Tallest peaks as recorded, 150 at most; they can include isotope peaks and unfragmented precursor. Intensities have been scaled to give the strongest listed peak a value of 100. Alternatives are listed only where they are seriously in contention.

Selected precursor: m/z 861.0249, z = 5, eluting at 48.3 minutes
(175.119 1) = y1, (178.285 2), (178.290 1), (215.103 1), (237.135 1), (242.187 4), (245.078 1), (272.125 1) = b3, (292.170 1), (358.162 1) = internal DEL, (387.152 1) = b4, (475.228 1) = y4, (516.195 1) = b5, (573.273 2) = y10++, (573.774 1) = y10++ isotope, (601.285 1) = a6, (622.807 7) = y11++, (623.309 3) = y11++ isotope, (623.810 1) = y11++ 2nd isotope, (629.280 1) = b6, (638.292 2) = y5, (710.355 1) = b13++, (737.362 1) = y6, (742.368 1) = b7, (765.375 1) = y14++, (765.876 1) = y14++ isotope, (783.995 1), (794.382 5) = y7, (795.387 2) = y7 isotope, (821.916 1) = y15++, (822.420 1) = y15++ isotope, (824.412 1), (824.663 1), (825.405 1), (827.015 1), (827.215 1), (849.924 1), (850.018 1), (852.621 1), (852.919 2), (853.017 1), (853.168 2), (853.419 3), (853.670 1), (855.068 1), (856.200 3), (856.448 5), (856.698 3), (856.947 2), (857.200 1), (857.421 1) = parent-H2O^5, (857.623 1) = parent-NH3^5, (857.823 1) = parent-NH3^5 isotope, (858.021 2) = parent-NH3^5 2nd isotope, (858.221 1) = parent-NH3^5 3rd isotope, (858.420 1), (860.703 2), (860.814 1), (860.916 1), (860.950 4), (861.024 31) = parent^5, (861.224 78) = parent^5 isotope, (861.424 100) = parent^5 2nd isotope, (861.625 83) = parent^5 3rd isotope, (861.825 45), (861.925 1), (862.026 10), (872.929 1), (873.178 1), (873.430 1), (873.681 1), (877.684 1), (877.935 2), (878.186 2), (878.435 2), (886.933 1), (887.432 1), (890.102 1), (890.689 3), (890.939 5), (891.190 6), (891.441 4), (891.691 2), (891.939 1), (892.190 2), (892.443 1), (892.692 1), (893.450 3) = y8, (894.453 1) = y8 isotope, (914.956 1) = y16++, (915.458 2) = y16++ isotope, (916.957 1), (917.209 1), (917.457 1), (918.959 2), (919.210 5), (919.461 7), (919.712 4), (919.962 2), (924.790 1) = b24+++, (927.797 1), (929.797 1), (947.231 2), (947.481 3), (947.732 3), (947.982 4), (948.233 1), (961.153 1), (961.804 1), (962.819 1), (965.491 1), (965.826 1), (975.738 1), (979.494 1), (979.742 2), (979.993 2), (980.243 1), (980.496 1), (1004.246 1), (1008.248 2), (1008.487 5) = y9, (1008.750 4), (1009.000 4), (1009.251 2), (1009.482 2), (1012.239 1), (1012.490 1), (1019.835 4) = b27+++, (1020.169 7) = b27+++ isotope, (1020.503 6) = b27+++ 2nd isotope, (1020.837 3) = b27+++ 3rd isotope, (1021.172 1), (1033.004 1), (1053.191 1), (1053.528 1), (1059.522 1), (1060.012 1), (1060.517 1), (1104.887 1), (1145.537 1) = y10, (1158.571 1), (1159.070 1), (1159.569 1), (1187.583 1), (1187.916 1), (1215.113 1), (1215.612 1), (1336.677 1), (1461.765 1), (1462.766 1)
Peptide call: GDVDELIAQNAHRPFFMHGLSHWLGLDVHDVGVYGQDR
Estimated probability: 0.90
Other candidates: none
Molecular formula: C192H282N56O56S | Mass error: +5.1 ppm | Cleavages seen: 18 of 37 | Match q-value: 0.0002 | From protein: Xaa-Pro aminopeptidase (pepP, P15034) | Taxon: Escherichia coli | Precursor neutral mass: 4300.088 Da

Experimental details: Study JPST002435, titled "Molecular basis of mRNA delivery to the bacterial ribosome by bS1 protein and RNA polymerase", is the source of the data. The analysed material came from Escherichia coli. Sample details: fraction: peptide SEC fraction 6. Cleavage enzyme: trypsin. The mass spectrometer used was Orbitrap Fusion Lumos, with HCD as the fragmentation method.